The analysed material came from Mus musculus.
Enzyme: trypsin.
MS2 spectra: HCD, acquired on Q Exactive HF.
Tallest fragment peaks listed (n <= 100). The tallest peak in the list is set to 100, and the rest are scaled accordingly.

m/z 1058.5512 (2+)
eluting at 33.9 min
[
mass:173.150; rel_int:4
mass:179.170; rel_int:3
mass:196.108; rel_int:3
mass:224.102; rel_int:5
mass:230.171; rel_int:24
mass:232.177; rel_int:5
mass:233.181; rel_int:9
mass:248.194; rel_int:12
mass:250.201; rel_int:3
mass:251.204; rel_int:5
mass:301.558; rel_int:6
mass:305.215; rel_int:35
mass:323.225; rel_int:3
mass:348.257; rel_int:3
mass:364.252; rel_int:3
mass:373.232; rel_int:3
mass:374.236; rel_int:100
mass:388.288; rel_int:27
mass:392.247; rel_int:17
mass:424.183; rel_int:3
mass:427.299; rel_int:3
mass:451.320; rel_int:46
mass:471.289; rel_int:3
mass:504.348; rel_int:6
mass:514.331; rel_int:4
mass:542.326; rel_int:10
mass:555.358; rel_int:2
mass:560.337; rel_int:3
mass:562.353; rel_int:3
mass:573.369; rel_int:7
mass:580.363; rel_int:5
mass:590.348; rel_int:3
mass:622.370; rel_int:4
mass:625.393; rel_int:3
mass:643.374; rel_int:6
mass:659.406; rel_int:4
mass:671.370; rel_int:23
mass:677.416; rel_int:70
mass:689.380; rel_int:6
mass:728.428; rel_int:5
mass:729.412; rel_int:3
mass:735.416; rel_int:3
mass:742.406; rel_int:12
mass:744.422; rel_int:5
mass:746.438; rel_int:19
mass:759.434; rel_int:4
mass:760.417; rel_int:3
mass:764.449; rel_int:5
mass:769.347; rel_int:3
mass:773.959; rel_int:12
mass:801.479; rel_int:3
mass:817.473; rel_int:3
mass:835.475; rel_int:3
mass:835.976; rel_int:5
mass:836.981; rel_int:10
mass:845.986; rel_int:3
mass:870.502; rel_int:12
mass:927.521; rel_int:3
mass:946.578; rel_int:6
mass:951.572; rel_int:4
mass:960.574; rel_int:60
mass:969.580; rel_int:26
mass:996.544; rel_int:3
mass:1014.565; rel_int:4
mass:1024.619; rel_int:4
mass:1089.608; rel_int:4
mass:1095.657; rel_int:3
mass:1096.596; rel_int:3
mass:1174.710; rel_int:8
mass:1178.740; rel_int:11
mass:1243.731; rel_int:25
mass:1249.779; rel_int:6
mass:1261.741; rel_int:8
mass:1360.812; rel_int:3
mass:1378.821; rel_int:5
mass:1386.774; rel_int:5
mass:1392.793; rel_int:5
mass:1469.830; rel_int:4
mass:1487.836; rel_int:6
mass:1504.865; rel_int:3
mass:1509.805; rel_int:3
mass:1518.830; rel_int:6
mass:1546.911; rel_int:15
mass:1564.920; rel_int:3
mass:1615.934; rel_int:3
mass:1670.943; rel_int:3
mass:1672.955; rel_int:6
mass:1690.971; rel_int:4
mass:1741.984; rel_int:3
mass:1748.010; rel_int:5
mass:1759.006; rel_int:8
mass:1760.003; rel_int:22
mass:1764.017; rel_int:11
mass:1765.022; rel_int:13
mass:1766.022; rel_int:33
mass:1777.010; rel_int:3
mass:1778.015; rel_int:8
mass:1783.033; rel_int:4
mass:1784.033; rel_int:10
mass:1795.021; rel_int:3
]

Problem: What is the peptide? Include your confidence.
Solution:
- [TMTpro]-S[Phospho]PAEAK[TMTpro]S[Phospho]PEK[TMTpro] - 99%

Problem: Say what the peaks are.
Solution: 677.416: y3; 451.320: y1; 305.215: cleaved tag; 671.370: b4-H3PO4; 746.438: y4-H3PO4; 1546.911: y9-H3PO4; 742.406: b5-H3PO4; 773.959: y9-H3PO4^2; 1178.740: y5-H3PO4; 542.326: b3-H3PO4; 1174.710: b6-H3PO4; 1249.779: y6-H3PO4; 1378.821: y7-H3PO4; 580.363: y2; 659.406: y3-H2O; 562.353: y2-H2O; 471.289: b2-H3PO4; 801.479: int PAEAK[TMTpro]; 769.347: b4; 625.393: y6-H3PO4^2

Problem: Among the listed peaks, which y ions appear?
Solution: y1, y2 and y3.